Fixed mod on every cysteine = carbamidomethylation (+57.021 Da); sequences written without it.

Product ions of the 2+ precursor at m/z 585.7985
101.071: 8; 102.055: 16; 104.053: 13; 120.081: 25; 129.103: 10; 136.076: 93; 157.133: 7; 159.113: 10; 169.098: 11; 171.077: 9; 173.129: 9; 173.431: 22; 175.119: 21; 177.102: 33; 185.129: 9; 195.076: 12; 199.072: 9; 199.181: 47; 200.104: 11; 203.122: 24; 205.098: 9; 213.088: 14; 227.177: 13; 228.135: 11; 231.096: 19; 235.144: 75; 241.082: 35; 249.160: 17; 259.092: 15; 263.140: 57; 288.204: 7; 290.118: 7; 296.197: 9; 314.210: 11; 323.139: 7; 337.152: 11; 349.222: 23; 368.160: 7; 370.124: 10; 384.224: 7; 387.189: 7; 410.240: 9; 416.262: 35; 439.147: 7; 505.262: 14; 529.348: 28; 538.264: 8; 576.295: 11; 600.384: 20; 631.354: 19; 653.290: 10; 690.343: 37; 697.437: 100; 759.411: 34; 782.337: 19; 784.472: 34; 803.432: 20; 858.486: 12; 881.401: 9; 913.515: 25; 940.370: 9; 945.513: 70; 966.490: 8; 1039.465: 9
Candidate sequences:
- GFYLNATQEK [leaning, 70%]
Precursor neutral mass: 1169.582 Da
Assignments: 505.262: y4, 576.295: y5, 690.343: y6, 803.432: y7, 966.490: y8, 205.098: b2, 368.160: b3, 129.103: y1-18, 387.189: y3-17, 177.102: a2, 538.264: int. FYLN, 101.071: immonium Q, 102.055: immonium E, 120.081: immonium F, 136.076: immonium Y

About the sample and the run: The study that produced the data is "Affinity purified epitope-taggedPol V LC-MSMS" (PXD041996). The sample was prepared from Arabidopsis thaliana. Sample conditions: strain: T87 cell line; material: cultured cells; genotype: stably expressing 3xFLAG-10xHis-NRPE1 and GFP; extract: anti-FLAG affinity purified Pol V complex; medium: JPL3 medium. Proteolytic enzyme: trypsin. Spectra were recorded on Q Exactive using HCD fragmentation.